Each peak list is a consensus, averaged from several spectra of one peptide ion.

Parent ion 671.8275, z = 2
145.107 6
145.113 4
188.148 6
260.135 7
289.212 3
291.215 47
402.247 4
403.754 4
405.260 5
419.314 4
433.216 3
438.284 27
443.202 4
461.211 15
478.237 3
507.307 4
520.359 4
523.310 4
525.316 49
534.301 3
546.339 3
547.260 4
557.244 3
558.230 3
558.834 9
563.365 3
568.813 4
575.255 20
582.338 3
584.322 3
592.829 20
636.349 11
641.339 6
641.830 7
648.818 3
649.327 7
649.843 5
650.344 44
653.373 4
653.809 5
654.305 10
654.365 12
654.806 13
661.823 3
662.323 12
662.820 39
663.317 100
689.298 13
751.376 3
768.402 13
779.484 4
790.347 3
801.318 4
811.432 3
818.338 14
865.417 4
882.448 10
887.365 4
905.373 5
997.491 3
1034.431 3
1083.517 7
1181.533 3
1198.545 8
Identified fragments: 145.107 whole tag; 260.135 b1; 291.215 y1; 433.216 a3; 438.284 y2; 443.202 b3-H2O; 461.211 b3; 507.307 y3-H2O; 525.316 y3; 547.260 a4; 557.244 b4-H2O; 558.230 b4-NH3; 575.255 b4; 636.349 y4-H2O; 654.365 y4; 662.820 precursor-H2O++; 663.317 precursor-NH3++; 689.298 b5; 751.376 y5-NH3; 768.402 y5; 790.347 a6; 801.318 b6-NH3; 818.338 b6; 865.417 y6-NH3; 882.448 y6; 887.365 b7-H2O; 905.373 b7; 1034.431 b8-H2O; 1083.517 y8
Best match: [iTRAQ4plex]-DSNNNESFK[iTRAQ4plex]
How sure: 99%
PTMs: an iTRAQ 4-plex tag on the N-terminus and an iTRAQ 4-plex tag on K9; Monoisotopic mass: 1341.6404 Da; Order taken from the database: S2-N3

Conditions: The sample was obtained from Plasmodium falciparum. Fragmented by HCD.